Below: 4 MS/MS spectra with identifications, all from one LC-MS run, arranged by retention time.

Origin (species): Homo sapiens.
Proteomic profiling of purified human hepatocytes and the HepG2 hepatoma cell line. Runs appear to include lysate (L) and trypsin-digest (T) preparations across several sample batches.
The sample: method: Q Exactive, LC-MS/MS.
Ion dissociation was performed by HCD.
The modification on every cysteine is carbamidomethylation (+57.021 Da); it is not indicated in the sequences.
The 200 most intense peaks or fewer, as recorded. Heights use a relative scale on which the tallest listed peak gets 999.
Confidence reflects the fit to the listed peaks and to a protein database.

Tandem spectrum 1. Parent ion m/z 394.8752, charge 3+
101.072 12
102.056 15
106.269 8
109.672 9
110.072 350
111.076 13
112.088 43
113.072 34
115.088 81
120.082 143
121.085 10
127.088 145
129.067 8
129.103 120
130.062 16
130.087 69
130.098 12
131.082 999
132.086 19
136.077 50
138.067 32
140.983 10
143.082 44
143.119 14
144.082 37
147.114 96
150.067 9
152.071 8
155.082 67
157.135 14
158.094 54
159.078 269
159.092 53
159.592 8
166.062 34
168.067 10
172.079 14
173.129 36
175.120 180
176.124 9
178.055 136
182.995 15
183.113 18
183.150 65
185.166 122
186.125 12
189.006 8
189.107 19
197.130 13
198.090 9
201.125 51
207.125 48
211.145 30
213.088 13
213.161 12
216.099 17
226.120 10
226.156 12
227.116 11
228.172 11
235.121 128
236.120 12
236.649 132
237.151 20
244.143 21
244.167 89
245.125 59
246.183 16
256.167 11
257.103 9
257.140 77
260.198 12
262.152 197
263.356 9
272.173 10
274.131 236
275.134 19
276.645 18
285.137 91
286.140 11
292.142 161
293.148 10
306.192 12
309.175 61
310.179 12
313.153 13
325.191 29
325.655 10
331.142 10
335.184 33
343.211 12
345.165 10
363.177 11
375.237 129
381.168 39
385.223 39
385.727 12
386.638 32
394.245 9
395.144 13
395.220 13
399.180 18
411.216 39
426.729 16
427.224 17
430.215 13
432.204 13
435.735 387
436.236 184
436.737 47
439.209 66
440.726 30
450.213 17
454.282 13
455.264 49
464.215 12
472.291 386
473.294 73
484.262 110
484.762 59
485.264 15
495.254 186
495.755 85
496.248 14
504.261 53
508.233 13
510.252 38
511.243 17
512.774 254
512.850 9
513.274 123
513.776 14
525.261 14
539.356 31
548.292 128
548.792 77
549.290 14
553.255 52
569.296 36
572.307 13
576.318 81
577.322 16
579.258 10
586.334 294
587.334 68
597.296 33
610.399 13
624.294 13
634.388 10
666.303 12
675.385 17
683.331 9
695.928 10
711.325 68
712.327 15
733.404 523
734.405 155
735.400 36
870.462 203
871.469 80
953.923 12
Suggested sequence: SAGPHFNPLSR
Confidence in the match: 99%
Labelled peaks: 101.072 int(AG-CO), 110.072 H immonium, 111.076 H immonium 13C, 112.088 R-NH3 immonium, 120.082 F immonium, 121.085 F immonium 13C, 127.088 int(GP-CO), 129.067 int(AG), 131.082 a2, 132.086 a2 13C, 155.082 int(GP), 158.094 y1-NH3, 159.078 b2, 173.129 int(LS-CO), 175.120 y1, 176.124 y1 13C, 183.113 int(LS-H2O), 183.150 int(PL-CO), 198.090 b3-H2O, 201.125 int(LS), 207.125 int(PH-CO), 211.145 int(PL), 216.099 b3, 226.120 int(AGP), 235.121 int(PH), 236.649 y4++, 237.151 y4++ 13C, 244.143 y2-H2O, 245.125 y2-NH3, 257.140 int(HF-CO), 262.152 y2, 285.137 int(HF), 286.140 int(HF) 13C, 292.142 int(GPH), 293.148 int(GPH) 13C, 313.153 b4, 325.191 int(NPL), 363.177 int(AGPH), 375.237 y3, 399.180 int(HFN), 426.729 y7-H2O++, 427.224 y7-NH3++, 432.204 b5-H2O, 435.735 y7++, 436.236 y7++ 13C, 436.737 y7++ 13C2, 439.209 int(GPHF), 450.213 b5, 454.282 y4-H2O, 455.264 y4-NH3, 472.291 y4, 473.294 y4 13C, 484.262 y8++, 484.762 y8++ 13C, 485.264 y8++ 13C2, 504.261 y9-NH3++, 512.774 y9++, 513.274 y9++ 13C, 513.776 y9++ 13C2, 548.292 y10++, 548.792 y10++ 13C, 549.290 y10++ 13C2, 586.334 y5, 587.334 y5 13C, 683.331 a7, 711.325 b7, 712.327 b7 13C, 733.404 y6, 734.405 y6 13C, 870.462 y7, 871.469 y7 13C

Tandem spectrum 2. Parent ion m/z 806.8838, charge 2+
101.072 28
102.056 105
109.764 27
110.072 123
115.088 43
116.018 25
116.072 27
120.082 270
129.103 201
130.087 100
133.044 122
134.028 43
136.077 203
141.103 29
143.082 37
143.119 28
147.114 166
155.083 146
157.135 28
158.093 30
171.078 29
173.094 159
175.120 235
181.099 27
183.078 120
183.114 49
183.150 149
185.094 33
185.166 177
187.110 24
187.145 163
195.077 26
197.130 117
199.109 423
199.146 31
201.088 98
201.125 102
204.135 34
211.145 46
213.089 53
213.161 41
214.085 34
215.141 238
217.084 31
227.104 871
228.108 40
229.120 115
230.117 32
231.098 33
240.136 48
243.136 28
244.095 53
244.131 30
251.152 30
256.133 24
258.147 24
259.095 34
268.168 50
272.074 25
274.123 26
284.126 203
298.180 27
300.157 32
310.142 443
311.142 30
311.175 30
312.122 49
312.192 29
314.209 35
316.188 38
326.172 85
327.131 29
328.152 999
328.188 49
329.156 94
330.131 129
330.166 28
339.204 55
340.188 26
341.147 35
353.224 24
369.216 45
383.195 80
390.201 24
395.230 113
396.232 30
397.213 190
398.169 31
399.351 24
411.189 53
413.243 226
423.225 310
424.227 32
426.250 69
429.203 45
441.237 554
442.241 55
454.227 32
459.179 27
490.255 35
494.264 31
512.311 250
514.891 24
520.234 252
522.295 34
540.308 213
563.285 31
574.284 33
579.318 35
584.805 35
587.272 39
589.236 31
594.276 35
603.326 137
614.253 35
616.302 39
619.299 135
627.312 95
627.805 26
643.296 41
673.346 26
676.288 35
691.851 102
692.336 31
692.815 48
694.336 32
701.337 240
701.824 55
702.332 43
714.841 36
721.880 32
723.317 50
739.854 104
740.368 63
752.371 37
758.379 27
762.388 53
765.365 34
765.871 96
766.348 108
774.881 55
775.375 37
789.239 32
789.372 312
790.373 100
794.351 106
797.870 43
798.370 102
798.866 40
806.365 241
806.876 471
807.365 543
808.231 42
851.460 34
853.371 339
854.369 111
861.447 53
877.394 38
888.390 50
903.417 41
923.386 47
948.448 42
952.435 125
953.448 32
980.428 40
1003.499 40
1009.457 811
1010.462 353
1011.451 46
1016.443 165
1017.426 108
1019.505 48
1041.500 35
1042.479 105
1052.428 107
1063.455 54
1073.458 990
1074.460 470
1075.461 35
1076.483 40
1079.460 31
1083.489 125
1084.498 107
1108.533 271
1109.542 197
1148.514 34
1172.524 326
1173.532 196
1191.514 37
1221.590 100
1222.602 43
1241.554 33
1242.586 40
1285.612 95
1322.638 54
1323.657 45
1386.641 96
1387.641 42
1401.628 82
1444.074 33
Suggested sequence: PETLVGYSM(ox)VGCQR
Confidence in the match: 99%
Labelled peaks: 101.072 Q immonium, 102.056 E immonium, 133.044 C(cam) immonium, 136.077 Y immonium, 158.093 y1-NH3, 175.120 y1, 185.166 int(LV-CO), 187.145 int(TL-CO), 197.130 int(TL-H2O), 199.109 a2, 213.089 int(ET-H2O), 213.161 int(LV), 215.141 int(TL), 227.104 b2, 228.108 b2 13C, 231.098 int(ET), 300.157 a3, 310.142 b3-H2O, 311.142 b3-H2O 13C, 314.209 int(TLV), 328.152 b3, 329.156 b3 13C, 413.243 a4, 423.225 b4-H2O, 424.227 b4-H2O 13C, 441.237 b4, 442.241 b4 13C, 512.311 a5, 520.234 y4, 522.295 b5-H2O, 540.308 b5, 579.318 b6-H2O, 619.299 y5, 766.348 y6, 774.881 parent-CH4SO++, 789.372 y7-CH4SO, 790.373 y7-CH4SO 13C, 797.870 parent-H2O++, 798.370 parent-NH3++, 798.866 parent-NH3++ 13C, 853.371 y7, 854.369 y7 13C, 952.435 y8-CH4SO, 1009.457 y9-CH4SO, 1010.462 y9-CH4SO 13C, 1016.443 y8, 1073.458 y9, 1074.460 y9 13C, 1075.461 y9 13C2, 1108.533 y10-CH4SO, 1109.542 y10-CH4SO 13C, 1172.524 y10, 1173.532 y10 13C, 1285.612 y11, 1386.641 y12, 1387.641 y12 13C

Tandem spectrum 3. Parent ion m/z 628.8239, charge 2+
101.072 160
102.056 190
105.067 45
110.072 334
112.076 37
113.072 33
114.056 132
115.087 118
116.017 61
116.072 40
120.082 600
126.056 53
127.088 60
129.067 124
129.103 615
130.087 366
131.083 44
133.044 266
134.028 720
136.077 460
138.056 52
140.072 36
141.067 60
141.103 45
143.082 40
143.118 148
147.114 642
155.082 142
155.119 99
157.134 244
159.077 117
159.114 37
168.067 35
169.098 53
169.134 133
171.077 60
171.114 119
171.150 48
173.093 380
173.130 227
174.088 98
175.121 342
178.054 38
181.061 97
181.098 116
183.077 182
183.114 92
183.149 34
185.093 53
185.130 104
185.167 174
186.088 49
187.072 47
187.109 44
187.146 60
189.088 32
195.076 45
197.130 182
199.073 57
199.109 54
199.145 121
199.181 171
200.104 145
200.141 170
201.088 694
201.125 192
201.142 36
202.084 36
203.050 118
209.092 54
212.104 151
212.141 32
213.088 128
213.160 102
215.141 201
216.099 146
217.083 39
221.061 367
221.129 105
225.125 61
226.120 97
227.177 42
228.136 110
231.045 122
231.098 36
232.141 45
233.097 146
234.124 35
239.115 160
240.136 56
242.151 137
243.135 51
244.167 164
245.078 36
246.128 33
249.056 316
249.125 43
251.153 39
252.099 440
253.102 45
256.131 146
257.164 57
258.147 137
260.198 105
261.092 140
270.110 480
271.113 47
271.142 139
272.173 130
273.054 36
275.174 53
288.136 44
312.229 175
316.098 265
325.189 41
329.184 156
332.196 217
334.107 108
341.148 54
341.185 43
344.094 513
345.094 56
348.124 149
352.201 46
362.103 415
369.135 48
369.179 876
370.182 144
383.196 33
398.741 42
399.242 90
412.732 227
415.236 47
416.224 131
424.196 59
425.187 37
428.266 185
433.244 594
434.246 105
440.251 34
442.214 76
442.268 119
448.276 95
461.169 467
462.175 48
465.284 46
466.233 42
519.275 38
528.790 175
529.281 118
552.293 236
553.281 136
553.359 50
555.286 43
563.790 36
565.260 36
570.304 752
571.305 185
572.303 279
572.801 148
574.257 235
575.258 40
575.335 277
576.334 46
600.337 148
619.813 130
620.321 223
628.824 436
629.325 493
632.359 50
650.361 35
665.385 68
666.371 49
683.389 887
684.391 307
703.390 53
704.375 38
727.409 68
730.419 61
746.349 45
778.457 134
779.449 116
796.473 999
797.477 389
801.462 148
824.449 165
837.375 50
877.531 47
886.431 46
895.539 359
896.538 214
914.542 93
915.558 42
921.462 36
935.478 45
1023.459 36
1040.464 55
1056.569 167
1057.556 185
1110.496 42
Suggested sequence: (carb)-ASCVLLHTGQK
Confidence in the match: 90%
Labelled peaks: 101.072 Q immonium, 110.072 H immonium, 129.103 y1-H2O, 130.087 y1-NH3, 133.044 C(cam) immonium, 147.114 y1, 174.088 a2, 202.084 b2, 257.164 y2-H2O, 258.147 y2-NH3, 275.174 y2, 332.196 y3, 352.201 int(LHT), 398.741 y7++, 415.236 y4-H2O, 424.196 int(HTGQ), 433.244 y4, 434.246 y4 13C, 448.276 y8++, 465.284 int(LLHT), 552.293 y5-H2O, 553.281 y5-NH3, 570.304 y5, 571.305 y5 13C, 620.321 parent-NH3++, 683.389 y6, 684.391 y6 13C, 778.457 y7-H2O, 779.449 y7-NH3, 796.473 y7, 797.477 y7 13C, 877.531 y8-H2O, 895.539 y8, 896.538 y8 13C

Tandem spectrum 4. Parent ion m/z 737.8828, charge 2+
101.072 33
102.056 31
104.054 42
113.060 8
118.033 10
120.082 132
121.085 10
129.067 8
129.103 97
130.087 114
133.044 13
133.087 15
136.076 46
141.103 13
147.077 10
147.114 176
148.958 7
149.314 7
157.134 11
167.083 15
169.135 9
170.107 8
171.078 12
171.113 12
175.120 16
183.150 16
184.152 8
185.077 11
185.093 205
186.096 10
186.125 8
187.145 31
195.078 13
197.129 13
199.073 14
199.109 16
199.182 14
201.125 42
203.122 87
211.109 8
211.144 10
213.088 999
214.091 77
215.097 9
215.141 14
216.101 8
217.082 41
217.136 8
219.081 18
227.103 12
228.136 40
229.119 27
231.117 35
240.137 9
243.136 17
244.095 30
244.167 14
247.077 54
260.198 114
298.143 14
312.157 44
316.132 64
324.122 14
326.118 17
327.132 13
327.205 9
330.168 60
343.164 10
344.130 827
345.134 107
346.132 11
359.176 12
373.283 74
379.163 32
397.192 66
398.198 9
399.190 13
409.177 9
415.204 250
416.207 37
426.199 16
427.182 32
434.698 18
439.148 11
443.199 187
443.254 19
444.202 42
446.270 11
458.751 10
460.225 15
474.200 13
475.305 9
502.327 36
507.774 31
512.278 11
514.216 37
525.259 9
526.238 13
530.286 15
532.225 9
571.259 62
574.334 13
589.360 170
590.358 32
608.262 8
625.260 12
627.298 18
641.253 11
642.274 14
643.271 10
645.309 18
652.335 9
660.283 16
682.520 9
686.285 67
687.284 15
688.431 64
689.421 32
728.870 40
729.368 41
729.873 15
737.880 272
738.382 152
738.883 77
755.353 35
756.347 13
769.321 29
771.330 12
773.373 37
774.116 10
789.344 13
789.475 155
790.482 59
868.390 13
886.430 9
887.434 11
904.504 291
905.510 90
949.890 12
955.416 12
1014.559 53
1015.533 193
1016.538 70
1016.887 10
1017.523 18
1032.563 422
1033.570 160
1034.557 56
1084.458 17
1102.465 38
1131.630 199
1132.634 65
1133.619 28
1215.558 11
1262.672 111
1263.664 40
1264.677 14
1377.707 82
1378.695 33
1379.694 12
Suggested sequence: PDMVQN(deam)TVSELIK
Confidence in the match: 99%
Labelled peaks: 101.072 Q immonium, 102.056 E immonium, 104.054 M immonium, 129.103 y1-H2O, 130.087 y1-NH3, 147.114 y1, 185.093 a2, 186.096 a2 13C, 195.078 b2-H2O, 199.073 int(N(deam)T-H2O), 201.125 int(TV), 203.122 int(MV-CO), 213.088 b2, 214.091 b2 13C, 215.097 b2 13C2, 215.141 int(EL-CO), 216.101 int(QN(deam)-CO), 217.082 int(N(deam)T), 219.081 int(DM-CO), 228.136 int(VQ), 231.117 int(MV), 243.136 int(EL), 244.095 int(QN(deam)), 247.077 int(DM), 260.198 y2, 312.157 int(SEL-H2O), 316.132 a3, 326.118 b3-H2O, 330.168 int(SEL), 343.164 int(VQN(deam)), 344.130 b3, 345.134 b3 13C, 359.176 int(MVQ), 373.283 y3, 415.204 a4, 416.207 a4 13C, 443.199 b4, 443.254 int(SELI), 444.202 b4 13C, 502.327 y4, 571.259 b5, 589.360 y5, 590.358 y5 13C, 686.285 b6, 687.284 b6 13C, 688.431 y6, 728.870 parent-H2O++, 729.368 parent-NH3++, 729.873 parent-NH3++ 13C, 737.880 parent++, 738.382 parent++ 13C, 738.883 parent++ 13C2, 769.321 b7-H2O, 789.475 y7, 790.482 y7 13C, 868.390 b8-H2O, 904.504 y8, 905.510 y8 13C, 955.416 b9-H2O, 1014.559 y9-H2O, 1015.533 y9-NH3, 1016.538 y9-NH3 13C, 1032.563 y9, 1033.570 y9 13C, 1084.458 b10-H2O, 1131.630 y10, 1132.634 y10 13C, 1215.558 b11, 1262.672 y11, 1377.707 y12